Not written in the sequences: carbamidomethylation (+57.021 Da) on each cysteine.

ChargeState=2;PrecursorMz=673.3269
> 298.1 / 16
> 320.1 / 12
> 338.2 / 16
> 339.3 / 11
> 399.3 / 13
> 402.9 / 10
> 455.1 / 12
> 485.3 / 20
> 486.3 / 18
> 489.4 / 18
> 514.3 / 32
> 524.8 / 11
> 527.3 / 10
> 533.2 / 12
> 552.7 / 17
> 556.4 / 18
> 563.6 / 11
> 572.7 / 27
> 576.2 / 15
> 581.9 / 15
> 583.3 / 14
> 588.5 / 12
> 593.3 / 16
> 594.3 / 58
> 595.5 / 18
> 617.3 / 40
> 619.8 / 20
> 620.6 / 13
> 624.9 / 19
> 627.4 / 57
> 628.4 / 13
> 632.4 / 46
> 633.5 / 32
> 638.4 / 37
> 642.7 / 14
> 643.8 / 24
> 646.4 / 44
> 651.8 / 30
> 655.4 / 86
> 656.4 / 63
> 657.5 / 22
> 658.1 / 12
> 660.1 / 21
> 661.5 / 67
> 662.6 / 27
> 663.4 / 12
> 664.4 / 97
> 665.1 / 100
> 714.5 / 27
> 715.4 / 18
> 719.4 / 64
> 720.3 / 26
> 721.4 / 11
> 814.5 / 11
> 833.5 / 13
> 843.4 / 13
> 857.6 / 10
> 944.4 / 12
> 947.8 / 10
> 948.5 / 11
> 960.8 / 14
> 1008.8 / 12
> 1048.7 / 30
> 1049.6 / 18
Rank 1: [Acetyl]-AAITDLSFM[Oxidation]YR (confidence 50%); alternatively [Acetyl]-AALTDLSFM[Oxidation]YR (confidence 50%)
I/L variants: identical fragment masses.
Neutral mass: 1344.639 Da
Ions assigned, taking the likeliest candidate:
ion	m/z
prec-H2O++	664.4
y5+	719.4
b6+	627.4
y4+	632.4
y10++	617.3
b5+	514.3
y8+	1048.7
b7+	714.5
y5+ 13C	720.3
y3+	485.3
y8+ 13C	1049.6
b3+	298.1
y2+	338.2
b6+ 13C	628.4
b8-H2O+	843.4
b4+	399.3
y8++	524.8

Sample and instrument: Organism: Canis lupus familiaris. Peptides were produced with trypsin as the protease. Acquisition details: instrument LTQ Orbitrap Elite, fragmentation CID. Low-resolution MS/MS; allow 0.5 m/z on fragment masses.